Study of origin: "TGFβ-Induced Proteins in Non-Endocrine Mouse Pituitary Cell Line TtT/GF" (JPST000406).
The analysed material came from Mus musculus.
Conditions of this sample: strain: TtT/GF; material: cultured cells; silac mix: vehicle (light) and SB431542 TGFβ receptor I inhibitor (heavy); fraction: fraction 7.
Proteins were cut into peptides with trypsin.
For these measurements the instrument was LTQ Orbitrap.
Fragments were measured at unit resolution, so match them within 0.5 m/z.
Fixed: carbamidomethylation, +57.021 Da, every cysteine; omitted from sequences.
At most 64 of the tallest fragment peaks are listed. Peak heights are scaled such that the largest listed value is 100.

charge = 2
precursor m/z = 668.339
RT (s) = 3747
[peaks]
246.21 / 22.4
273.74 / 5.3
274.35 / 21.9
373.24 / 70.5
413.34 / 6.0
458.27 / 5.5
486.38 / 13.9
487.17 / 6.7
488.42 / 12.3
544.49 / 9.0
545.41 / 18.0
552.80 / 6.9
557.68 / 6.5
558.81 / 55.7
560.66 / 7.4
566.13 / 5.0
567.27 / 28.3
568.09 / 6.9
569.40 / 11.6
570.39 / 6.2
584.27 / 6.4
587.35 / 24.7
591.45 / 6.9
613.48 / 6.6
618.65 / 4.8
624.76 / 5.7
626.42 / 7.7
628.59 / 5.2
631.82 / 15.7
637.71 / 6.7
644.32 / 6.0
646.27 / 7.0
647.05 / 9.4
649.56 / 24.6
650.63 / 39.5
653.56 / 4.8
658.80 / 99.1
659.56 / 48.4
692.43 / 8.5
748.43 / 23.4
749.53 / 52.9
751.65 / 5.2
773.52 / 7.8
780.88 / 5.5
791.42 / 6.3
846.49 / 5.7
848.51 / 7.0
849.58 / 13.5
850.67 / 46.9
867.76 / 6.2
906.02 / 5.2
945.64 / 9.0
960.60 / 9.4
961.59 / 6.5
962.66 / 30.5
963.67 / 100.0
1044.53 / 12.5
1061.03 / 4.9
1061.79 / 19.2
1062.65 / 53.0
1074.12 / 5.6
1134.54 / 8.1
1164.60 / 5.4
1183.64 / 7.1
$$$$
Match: CLVLTGFGGYDK[Label:13C(6)]
Confidence in the match: very strong, 99%
Intensity explained: 45%
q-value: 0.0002
Taxon: Mus musculus
Measured neutral mass: 1334.663 Da
Order not shown by the fragments: C1-L2, G9-D11
Fragment annotation:
ion	m/z
a2	246.21
b2	274.35
b3	373.24
y3-H2O	413.34
b4	486.38
y4	488.42
y5	545.41
b5-H2O	569.40
b5	587.35
b6-H2O	626.42
y6	692.43
y7	749.53
b7-H2O	773.52
b7	791.42
b8	848.51
y8	850.67
y9-H2O	945.64
y9	963.67
y10	1062.65
b11	1183.64